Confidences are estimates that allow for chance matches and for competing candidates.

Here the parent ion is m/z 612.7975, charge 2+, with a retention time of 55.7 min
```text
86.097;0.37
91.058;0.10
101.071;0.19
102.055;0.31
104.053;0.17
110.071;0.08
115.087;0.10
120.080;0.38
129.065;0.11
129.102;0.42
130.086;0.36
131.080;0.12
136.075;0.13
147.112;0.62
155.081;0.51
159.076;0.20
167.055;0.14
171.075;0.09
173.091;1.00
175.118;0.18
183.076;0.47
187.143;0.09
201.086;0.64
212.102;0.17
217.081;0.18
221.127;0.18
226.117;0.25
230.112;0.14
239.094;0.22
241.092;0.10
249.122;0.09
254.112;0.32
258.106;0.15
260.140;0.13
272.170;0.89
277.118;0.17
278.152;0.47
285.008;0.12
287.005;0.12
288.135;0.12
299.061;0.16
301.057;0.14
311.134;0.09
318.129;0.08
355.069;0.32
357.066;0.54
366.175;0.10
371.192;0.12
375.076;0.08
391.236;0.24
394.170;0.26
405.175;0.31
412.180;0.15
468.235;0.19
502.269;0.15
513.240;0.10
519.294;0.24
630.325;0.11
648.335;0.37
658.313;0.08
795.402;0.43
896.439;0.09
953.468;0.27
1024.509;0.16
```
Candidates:
  EAAGTFEQLMK, firm
Modifications: none | Chemical formula: C53H85N13O18S | Monoisotopic mass: 1223.5856 Da | Mass error: -4.2 ppm | Explained intensity: 65% | Bonds covered: 8 of 10 | Precursor neutral mass: 1223.580 Da
Fragment ions:
```text
86.097;0.37 [Imm-L/I]
91.058;0.10 [unassigned]
101.071;0.19 [Imm-Q]
102.055;0.31 [a1+]
104.053;0.17 [Imm-M]
110.071;0.08 [unassigned]
115.087;0.10 [unassigned]
120.080;0.38 [Imm-F]
129.065;0.11 [AG internal]
129.102;0.42 [y1-H2O+]
130.086;0.36 [y1-NH3+]
131.080;0.12 [GT-CO internal]
136.075;0.13 [unassigned]
147.112;0.62 [y1+]
155.081;0.51 [unassigned]
159.076;0.20 [GT internal]
167.055;0.14 [unassigned]
171.075;0.09 [unassigned]
173.091;1.00 [a2+]
175.118;0.18 [unassigned]
183.076;0.47 [b2-H2O+]
187.143;0.09 [unassigned]
201.086;0.64 [b2+]
212.102;0.17 [AGT-H2O internal]
217.081;0.18 [unassigned]
221.127;0.18 [TF-CO internal]
226.117;0.25 [unassigned]
230.112;0.14 [AGT internal]
239.094;0.22 [unassigned]
241.092;0.10 [unassigned]
249.122;0.09 [TF internal]
254.112;0.32 [b3-H2O+]
258.106;0.15 [EQ internal]
260.140;0.13 [y2-H2O+]
272.170;0.89 [unassigned]
277.118;0.17 [FE internal]
278.152;0.47 [y2+]
285.008;0.12 [unassigned]
287.005;0.12 [unassigned]
288.135;0.12 [unassigned]
299.061;0.16 [unassigned]
301.057;0.14 [unassigned]
311.134;0.09 [b4-H2O+]
318.129;0.08 [unassigned]
355.069;0.32 [unassigned]
357.066;0.54 [unassigned]
366.175;0.10 [unassigned]
371.192;0.12 [EQL internal]
375.076;0.08 [unassigned]
391.236;0.24 [y3+]
394.170;0.26 [unassigned]
405.175;0.31 [FEQ internal]
412.180;0.15 [b5-H2O+]
468.235;0.19 [y8-H2O++]
502.269;0.15 [y4-NH3+]
513.240;0.10 [unassigned]
519.294;0.24 [y4+]
630.325;0.11 [y5-H2O+]
648.335;0.37 [y5+]
658.313;0.08 [unassigned]
795.402;0.43 [y6+]
896.439;0.09 [unassigned]
953.468;0.27 [y8+]
1024.509;0.16 [y9+]
```

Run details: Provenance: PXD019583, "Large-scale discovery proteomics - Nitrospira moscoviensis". Species: Nitrospira moscoviensis. The protein sample was treated with trypsin for digestion. Analysis was carried out on Q Exactive.